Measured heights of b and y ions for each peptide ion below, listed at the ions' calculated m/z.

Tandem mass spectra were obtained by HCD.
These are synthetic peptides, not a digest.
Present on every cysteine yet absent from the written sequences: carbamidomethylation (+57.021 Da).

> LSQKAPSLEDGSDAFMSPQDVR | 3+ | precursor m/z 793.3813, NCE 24
<peaks>
175.1190   11% <y1>
201.1234   11% <b2>
274.1874   19% <y2>
307.6665   12% <y5++>
313.1870   4% <b6++>
329.1819   6% <b3>
351.1825   4% <y6++>
389.2143   6% <y3>
457.2769   6% <b4>
490.2369   6% <y8++>
528.3140   15% <b5>
563.7906   4% <b11++>
607.3066   13% <b12++>
614.3256   62% <y5>
664.8201   24% <b13++>
700.3386   37% <b14++>
701.3577   100% <y6>
773.8728   21% <b15++>
777.3304   5% <y14++>
825.4828   9% <b8>
832.3982   90% <y7>
839.3931   8% <b16++>
979.4666   48% <y8>
1050.5037   11% <y9>
1069.5524   5% <b10>
1165.5306   11% <y10>
1213.6060   7% <b12>
1399.6699   8% <b14>
</peaks>

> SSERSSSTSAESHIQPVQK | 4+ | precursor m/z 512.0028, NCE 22
<peaks>
147.1128   5% <y1>
175.0713   8% <b2>
317.6432   3% <b6++>
361.1592   4% <b7++>
408.5508   8% <y11+++>
411.6830   4% <b8++>
442.2334   15% <y12+++>
468.7667   9% <y8++>
471.2926   7% <y4>
500.2547   11% <y14+++>
533.2880   12% <y9++>
568.8066   42% <y10++>
581.2991   5% <y16+++>
612.3226   100% <y11++>
624.3133   55% <y17+++>
634.2791   14% <b6>
653.3240   28% <y18+++>
662.8464   27% <y12++>
706.3624   15% <y13++>
721.3111   19% <b7>
749.8784   4% <y14++>
822.3588   7% <b8>
</peaks>

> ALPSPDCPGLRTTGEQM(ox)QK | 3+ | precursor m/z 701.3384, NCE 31
<peaks>
147.1128   3% <y1>
185.1284   8% <b2>
275.1714   2% <y2>
282.1812   1% <b3>
369.2133   1% <b4>
422.2068   1% <y3>
550.2654   3% <y4>
632.8193   1% <y11++>
681.3457   20% <y12++>
736.3294   3% <y6>
761.3610   31% <y13++>
818.8745   11% <y14++>
867.4009   100% <y15++>
910.9169   29% <y16++>
959.4433   33% <y17++>
1361.6842   1% <y12>
</peaks>

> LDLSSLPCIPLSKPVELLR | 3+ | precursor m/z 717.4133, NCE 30
<peaks>
175.1190   2% <y1>
229.1183   21% <b2>
342.2024   9% <b3>
401.2871   2% <y3>
429.2344   4% <b4>
516.2664   5% <b5>
576.3610   12% <y10++>
629.3505   3% <b6>
632.9030   5% <y11++>
712.9183   4% <y12++>
726.4509   9% <y6>
761.4447   100% <y13++>
817.9868   10% <y14++>
854.5458   2% <y7>
861.5027   16% <y15++>
905.0188   24% <y16++>
941.5778   3% <y8>
961.5608   8% <y17++>
1019.0743   6% <y18++>
1151.7147   35% <y10>
1264.7987   3% <y11>
1521.8822   3% <y13>
</peaks>

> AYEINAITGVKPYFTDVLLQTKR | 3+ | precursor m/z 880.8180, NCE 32
<peaks>
175.1190   30% <y1>
235.1077   100% <b2>
303.2139   6% <y2>
364.1503   86% <b3>
379.7478   5% <y6++>
404.2616   8% <y3>
477.2344   8% <b4>
532.3202   17% <y4>
591.2773   6% <b5>
645.4042   24% <y5>
662.3144   17% <b6>
692.3852   6% <y11++>
740.9116   18% <y12++>
758.4883   22% <y6>
804.9590   39% <y13++>
857.5567   23% <y7>
883.0040   17% <y15++>
933.5278   53% <y16++>
972.5837   9% <y8>
990.0698   27% <y17++>
1025.5884   28% <y18++>
1073.6313   20% <y9>
1082.6099   47% <y19++>
1139.1519   20% <y20++>
1203.6732   18% <y21++>
1220.6997   17% <y10>
1480.8158   95% <y12>
1608.9108   10% <y13>
</peaks>

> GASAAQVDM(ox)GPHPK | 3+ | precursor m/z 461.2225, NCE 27
<peaks>
129.0659   41% <b2>
147.1128   2% <y1>
216.0979   10% <b3>
239.6423   1% <y4++>
244.1656   36% <y2>
287.1350   3% <b4>
341.6707   13% <y6++>
358.1721   13% <b5>
381.2245   2% <y3>
399.1842   8% <y7++>
448.7184   16% <y8++>
478.2773   6% <y4>
486.2307   1% <b6>
512.7477   26% <y9++>
535.2987   20% <y5>
548.2662   83% <y10++>
583.7848   33% <y11++>
627.3008   100% <y12++>
682.3341   22% <y6>
797.3610   42% <y7>
896.4294   41% <y8>
1024.4880   7% <y9>
1095.5251   4% <y10>
</peaks>

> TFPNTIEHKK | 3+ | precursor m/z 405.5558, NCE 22
<peaks>
147.1128   2% <y1>
249.1234   11% <b2>
275.2078   1% <y2>
378.2242   1% <y6++>
412.2667   1% <y3>
435.2456   2% <y7++>
483.7720   100% <y8++>
541.3093   2% <y4>
557.3062   4% <y9++>
561.2667   1% <b5>
654.3933   1% <y5>
755.4410   3% <y6>
869.4839   2% <y7>
</peaks>

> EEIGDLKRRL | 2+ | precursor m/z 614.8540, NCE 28
<peaks>
259.0925   23% <b2>
343.2452   100% <y5++>
400.7587   6% <y6++>
429.2694   17% <y7++>
485.8115   65% <y8++>
549.3067   48% <b9++>
550.3328   35% <y9++>
572.3991   6% <y4>
941.5051   7% <b8>
</peaks>

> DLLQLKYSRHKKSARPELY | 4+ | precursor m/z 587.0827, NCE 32
<peaks>
182.0812   88% <y1>
229.1183   53% <b2>
295.1652   8% <y2>
342.2024   10% <b3>
470.2609   6% <b4>
482.2665   7% <y8++>
546.3140   10% <y9++>
588.3286   11% <y14+++>
609.0234   5% <b15+++>
614.8435   5% <y10++>
626.0233   21% <y15+++>
668.7094   33% <y16+++>
684.3885   34% <b17+++>
706.4041   100% <y17+++>
722.0832   9% <b18+++>
736.4100   21% <y12++>
748.3988   9% <y6>
817.9417   59% <y13++>
835.4308   41% <y7>
881.9892   51% <y14++>
938.5312   65% <y15++>
963.5258   17% <y8>
1002.5605   12% <y16++>
</peaks>

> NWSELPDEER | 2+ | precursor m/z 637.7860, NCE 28
<peaks>
175.1190   4% <y1>
301.1295   34% <b2>
304.1616   4% <y2>
323.1456   3% <y5++>
379.6876   1% <y6++>
388.1616   6% <b3>
433.2041   8% <y3>
517.2042   4% <b4>
548.2311   2% <y4>
580.7646   2% <y9++>
630.2882   2% <b5>
645.2839   68% <y5>
758.3679   25% <y6>
887.4105   24% <y7>
974.4425   100% <y8>
</peaks>